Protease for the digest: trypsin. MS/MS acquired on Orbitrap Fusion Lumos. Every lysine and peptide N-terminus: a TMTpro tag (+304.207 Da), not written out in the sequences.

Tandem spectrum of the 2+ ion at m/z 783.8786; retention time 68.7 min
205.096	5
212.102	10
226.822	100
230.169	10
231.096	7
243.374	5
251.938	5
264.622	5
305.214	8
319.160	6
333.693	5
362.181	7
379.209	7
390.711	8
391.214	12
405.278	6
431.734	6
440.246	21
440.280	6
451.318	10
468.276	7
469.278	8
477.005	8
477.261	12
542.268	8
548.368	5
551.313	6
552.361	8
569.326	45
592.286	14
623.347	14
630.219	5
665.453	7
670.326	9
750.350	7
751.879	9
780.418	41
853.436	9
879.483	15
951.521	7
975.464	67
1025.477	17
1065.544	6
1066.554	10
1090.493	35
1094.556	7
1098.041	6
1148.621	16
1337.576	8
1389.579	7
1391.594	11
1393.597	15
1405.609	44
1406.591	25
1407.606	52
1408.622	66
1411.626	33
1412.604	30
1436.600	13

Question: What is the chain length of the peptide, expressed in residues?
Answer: The peptide is 12 residues long.

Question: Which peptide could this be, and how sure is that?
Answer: GDDSAFGAYFGR (0.99)

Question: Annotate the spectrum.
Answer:
tag ion	305.214
y3-NH3	362.181
y3	379.209
b2	477.261
y4	542.268
b3	592.286
y6	670.326
b5	750.350
y9	975.464
b8	1025.477
y10	1090.493

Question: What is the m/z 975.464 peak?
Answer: m/z 975.464 is assigned as y9, that is, the last 9 residues (SAFGAYFGR), charge 1+.

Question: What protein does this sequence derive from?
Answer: Major outer membrane protein (Bd0427, Q6MQN4), residues 77 to 88.